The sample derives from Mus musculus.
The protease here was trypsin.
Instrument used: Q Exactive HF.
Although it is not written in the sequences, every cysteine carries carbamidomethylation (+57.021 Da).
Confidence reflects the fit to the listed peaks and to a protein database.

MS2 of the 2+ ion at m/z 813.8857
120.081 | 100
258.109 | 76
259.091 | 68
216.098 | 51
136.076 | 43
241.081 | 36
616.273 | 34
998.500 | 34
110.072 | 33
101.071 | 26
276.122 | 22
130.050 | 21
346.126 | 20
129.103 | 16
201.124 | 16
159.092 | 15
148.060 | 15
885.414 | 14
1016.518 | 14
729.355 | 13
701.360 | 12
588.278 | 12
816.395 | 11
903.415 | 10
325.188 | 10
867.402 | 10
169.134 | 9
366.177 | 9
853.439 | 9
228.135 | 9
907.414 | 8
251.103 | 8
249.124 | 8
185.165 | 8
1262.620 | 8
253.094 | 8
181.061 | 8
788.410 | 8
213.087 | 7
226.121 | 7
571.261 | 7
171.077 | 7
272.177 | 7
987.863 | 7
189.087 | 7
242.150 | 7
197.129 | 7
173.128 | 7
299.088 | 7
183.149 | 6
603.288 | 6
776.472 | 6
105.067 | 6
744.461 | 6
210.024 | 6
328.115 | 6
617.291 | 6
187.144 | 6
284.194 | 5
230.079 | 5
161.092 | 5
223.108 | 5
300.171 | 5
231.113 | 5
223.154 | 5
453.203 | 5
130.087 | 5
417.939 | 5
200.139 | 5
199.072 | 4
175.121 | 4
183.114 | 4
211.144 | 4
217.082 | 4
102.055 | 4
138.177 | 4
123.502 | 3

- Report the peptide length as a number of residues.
  Number of residues: 14.

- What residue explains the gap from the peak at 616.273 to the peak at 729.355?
  The residue matching the gap of 113.082 is leucine or isoleucine (L/I), residue mass 113.084.

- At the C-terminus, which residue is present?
  Glutamate (E)

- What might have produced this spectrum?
  YSLDHISSLFTSQE (99%)

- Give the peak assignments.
  101.07 -> immonium Q; 102.06 -> immonium E; 110.07 -> immonium H; 120.08 -> immonium F; 130.05 -> y1-H2O; 136.08 -> immonium Y; 148.06 -> y1; 161.09 -> int TS-CO; 171.08 -> int TS-H2O; 173.13 -> int SL-CO; 183.11 -> int SL-H2O; 189.09 -> int TS; 201.12 -> int SL; 216.10 -> int SQ; 223.11 -> a2; 231.11 -> int FT-H2O; 249.12 -> int FT; 251.10 -> b2; 253.09 -> int DH; 258.11 -> y2-H2O; 259.09 -> y2-NH3; 276.12 -> y2; 346.13 -> y3-NH3; 366.18 -> int LDH; 588.28 -> a5; 616.27 -> b5; 701.36 -> a6; 729.36 -> b6; 816.40 -> b7; 885.41 -> b8-H2O; 903.42 -> b8; 998.50 -> b9-H2O; 1016.52 -> b9

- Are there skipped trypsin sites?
  Missed sites: 0.